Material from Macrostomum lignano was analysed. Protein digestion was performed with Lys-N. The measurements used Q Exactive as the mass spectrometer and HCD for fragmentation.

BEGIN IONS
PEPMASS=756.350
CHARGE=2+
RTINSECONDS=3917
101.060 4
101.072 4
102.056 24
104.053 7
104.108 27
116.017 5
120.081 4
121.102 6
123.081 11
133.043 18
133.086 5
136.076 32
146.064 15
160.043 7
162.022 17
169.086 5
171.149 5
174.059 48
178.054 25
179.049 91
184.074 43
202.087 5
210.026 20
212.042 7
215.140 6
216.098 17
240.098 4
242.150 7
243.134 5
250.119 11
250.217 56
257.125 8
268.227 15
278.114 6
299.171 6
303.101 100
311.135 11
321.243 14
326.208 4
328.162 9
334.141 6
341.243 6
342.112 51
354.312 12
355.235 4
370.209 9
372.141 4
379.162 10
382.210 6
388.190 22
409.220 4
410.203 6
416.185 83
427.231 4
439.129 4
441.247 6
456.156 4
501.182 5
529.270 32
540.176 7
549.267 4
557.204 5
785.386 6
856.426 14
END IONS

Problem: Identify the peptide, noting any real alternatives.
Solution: [Acetyl]-MEILQQAVTNYC[Carbamidomethyl], 99%

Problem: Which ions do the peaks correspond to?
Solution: 179.049 (y(1)); 342.112 (y(2)); 456.156 (y(3)); 557.204 (y(4)); 174.059 (b(1)); 303.101 (b(2)); 416.185 (b(3)); 529.270 (b(4)); 785.386 (b(6)); 856.426 (b(7)); 439.129 (y(3)-NH3); 540.176 (y(4)-NH3); 146.064 (a(1)); 388.190 (a(3)); 215.140 (int EI-CO); 216.098 (int TN); 242.150 (int LQ); 243.134 (int EI); 250.119 (int NY-CO); 257.125 (int QQ); 278.114 (int NY); 299.171 (int QAV); 328.162 (int QQA); 355.235 (int ILQ); 370.209 (int LQQ); 379.162 (int TNY); 427.231 (int QQAV); 441.247 (int LQQA); 101.072 (imm. Q); 102.056 (imm. E); 104.053 (imm. M); 133.043 (imm. C(cam)); 136.076 (imm. Y)

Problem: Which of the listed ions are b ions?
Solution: b1, b2, b3, b4, b6 and b7.

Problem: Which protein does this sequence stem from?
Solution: Glutamyl-tRNA synthetase (A0A1I8GLS9), residues 1 to 12 (shared; other genes: 2).